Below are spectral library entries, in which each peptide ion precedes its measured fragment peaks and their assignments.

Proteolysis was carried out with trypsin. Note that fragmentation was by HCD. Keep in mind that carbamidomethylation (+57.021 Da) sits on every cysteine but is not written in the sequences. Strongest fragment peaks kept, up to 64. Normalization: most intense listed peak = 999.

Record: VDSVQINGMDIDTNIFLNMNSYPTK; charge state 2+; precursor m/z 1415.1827
215.102 112 <b2>
228.134 185 <internal VQ>
229.488 103
242.152 108 <internal QI>
248.158 92 <y2>
268.603 78
284.124 492 <b3-H2O>
285.157 91 <internal ING>
302.136 351 <b3>
315.167 284 <internal SVQ>
323.161 84
327.204 120 <y3-H2O>
345.215 999 <y3>
355.199 190
356.198 77
373.209 168 <a4>
383.194 341 <b4-H2O>
401.203 200 <b4>
430.196 289 <internal DSVQ>
508.276 231 <y4>
525.271 112
527.235 107
529.262 345 <b5>
543.275 189
595.305 180 <y5>
624.332 151 <b6-H2O>
642.349 148 <b6>
709.353 311 <y6>
710.334 109
747.272 91
756.395 100 <b7>
840.396 277 <y7>
937.401 117 <y8-NH3>
944.462 98 <b9>
954.436 606 <y8>
1067.521 293 <y9>
1198.557 179
1214.593 768 <y10>
1327.662 155 <y11>
1328.669 172 <y11 isotope>
1441.704 193 <y12>
1542.766 334 <y13>
1657.801 348 <y14>
1658.793 410 <y14 isotope>
1770.888 205 <y15>
1772.824 129
1885.903 358 <y16>
1887.885 151
2016.964 143 <y17>
2073.945 305 <y18>
2172.004 111
2172.963 116
2187.993 433 <y19>
2301.122 146 <y20>
Reliability: near certain, 99%

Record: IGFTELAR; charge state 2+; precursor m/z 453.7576
102.055 29 <E immonium>
110.072 86
120.081 999 <F immonium>
129.102 76
130.065 112
130.086 37
133.043 38
136.076 65
143.118 38 <a2>
147.113 64
158.093 33 <y1-NH3>
171.113 75 <b2>
172.076 35
175.088 139
175.119 292 <y1>
183.114 24
186.088 46
191.118 35
200.071 26
200.139 106
217.098 188
219.114 31
221.129 24
228.135 34
234.123 423
235.108 552
245.097 53
255.078 32
262.118 63
263.103 79
271.178 77
273.087 44
285.136 19
288.203 175
299.171 63
301.080 23
318.110 19
338.184 29
343.092 70
347.230 39
358.163 37
359.243 58 <y3>
401.288 163
401.712 35
435.335 24
436.713 148
472.135 21
485.250 78
488.284 103 <y4>
512.319 83
530.332 308
567.317 21
574.361 42
575.307 32
589.331 189 <y5>
627.350 54
645.371 666
680.393 51
688.388 34
736.398 138 <y6>
775.410 46 <y7-H2O>
792.431 99
793.422 511 <y7>
802.415 223
Reliability: very likely, 95%

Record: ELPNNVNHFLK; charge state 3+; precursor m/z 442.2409
141.066 80
143.118 70
147.113 344 <y1>
159.092 132
167.082 94
173.129 81
175.119 164
184.109 61
187.145 58
191.119 52
197.129 739
210.026 66
212.104 245
215.139 999 <a2>
223.107 52
225.123 113 <b2-H2O>
229.093 68
233.165 107
243.134 89 <b2>
249.160 117
251.150 49
252.108 70
260.197 143 <y2>
261.159 51
274.188 90
285.136 57
326.146 167 <internal PNN>
338.662 115
345.225 81
355.854 144
356.520 62
361.529 248 <y9+++>
373.256 61
375.236 76
398.209 52
399.176 66 <internal NHF>
407.266 110 <y3>
412.197 117
425.214 75 <internal PNNV>
458.307 116
484.752 72 <y8-NH3++>
493.264 147 <y8++>
524.246 55 <b9-H2O++>
533.282 109 <y9-NH3++>
539.255 52 <internal PNNVN>
541.790 235 <y9++>
544.320 76 <y4>
561.319 54
571.395 95
607.313 153
622.292 52
623.321 77
632.355 73
658.363 148 <y5>
676.312 155 <internal PNNVNH>
720.396 65
725.375 63
757.440 102 <y6>
823.388 79
871.480 137 <y7>
882.452 73
968.506 68 <y8-NH3>
985.522 222 <y8>
996.486 103
Reliability: near certain, 99%

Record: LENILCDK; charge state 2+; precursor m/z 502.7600
110.072 463
120.081 588
129.103 999 <y1-H2O>
130.087 311 <y1-NH3>
133.042 116 <C(cam) immonium>
136.076 420
141.065 75
141.101 88
145.097 97
147.113 741 <y1>
158.092 186
159.091 152
166.062 87
171.076 134
173.129 390
175.119 231
183.112 85
187.143 76
197.128 144
199.179 161
200.140 674 <internal NI-CO>
201.122 164
215.140 982 <a2>
226.118 94
227.173 78
228.136 309 <internal NI>
237.133 127
243.134 540 <b2>
244.092 105 <internal EN>
244.131 115 <y2-H2O>
246.155 162
249.160 89
258.144 139
260.195 140
261.154 152
262.141 204 <y2>
276.066 68 <internal CD>
276.157 76
310.162 66
333.189 80
339.165 69 <b3-H2O>
341.218 86 <internal NIL>
357.177 338 <b3>
373.211 69
389.145 114
404.154 67
422.171 575 <y3>
442.264 69
486.237 74
535.256 676 <y4>
536.251 161
631.354 69
648.345 264 <y5>
664.290 111
680.355 69
745.341 132
762.382 841 <y6>
777.395 229
778.383 94
873.404 96
874.401 122 <y7-NH3>
890.372 73
891.424 366 <y7>
892.415 164
Reliability: near certain, 99%